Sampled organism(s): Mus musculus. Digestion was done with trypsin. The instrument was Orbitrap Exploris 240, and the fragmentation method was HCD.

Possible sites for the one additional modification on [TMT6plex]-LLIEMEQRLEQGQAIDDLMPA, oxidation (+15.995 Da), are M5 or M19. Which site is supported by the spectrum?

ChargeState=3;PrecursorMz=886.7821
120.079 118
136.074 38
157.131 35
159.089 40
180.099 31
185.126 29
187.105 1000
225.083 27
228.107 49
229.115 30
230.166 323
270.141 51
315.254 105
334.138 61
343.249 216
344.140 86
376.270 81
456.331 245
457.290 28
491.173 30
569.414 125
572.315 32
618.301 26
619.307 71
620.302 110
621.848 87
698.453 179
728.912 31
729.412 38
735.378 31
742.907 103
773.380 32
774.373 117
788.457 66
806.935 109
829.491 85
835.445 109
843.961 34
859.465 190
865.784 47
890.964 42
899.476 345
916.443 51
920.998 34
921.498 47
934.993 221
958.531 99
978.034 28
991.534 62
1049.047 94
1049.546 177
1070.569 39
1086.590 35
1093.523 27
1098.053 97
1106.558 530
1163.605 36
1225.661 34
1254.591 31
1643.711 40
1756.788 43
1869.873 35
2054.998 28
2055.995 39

It sits on M19: [TMT6plex]-LLIEMEQRLEQGQAIDDLM[Oxidation]PA. The evidence from b13++ at 899.476, b14++ at 934.993 and b17++ at 1106.558 fits M19 and not M5.

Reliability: confident
Peak annotations:
m/z 187.11: y2+ +PA
m/z 334.14: y3+ +M[Oxidation]
m/z 343.25: b1+ +[TMT6plex]-L
m/z 456.33: b2+ +L
m/z 569.41: b3+ +I
m/z 698.45: b4+ +E
m/z 829.49: b5+ +M
m/z 958.53: b6+ +E
m/z 1086.59: b7+ +Q
m/z 621.85: b8++ +R
m/z 742.91: b10++ +LE
m/z 806.94: b11++ +Q
m/z 835.45: b12++ +G
m/z 899.48: b13++ +Q
m/z 934.99: b14++ +A
m/z 991.53: b15++ +I
m/z 1049.05: b16++ +D
m/z 1106.56: b17++ +D
m/z 270.14: y3-CH4SO+
m/z 1225.66: b8-NH3+
m/z 890.96: b13-NH3++
m/z 1098.05: b17-NH3++
m/z 315.25: a1+
m/z 157.13: int(AI-CO)
m/z 185.13: int(AI)
m/z 229.12: int(ID)
m/z 344.14: int(IDD)
m/z 491.17: int(DDLM[Oxidation])
m/z 230.17: whole tag
m/z 1049.55: b16++ isotope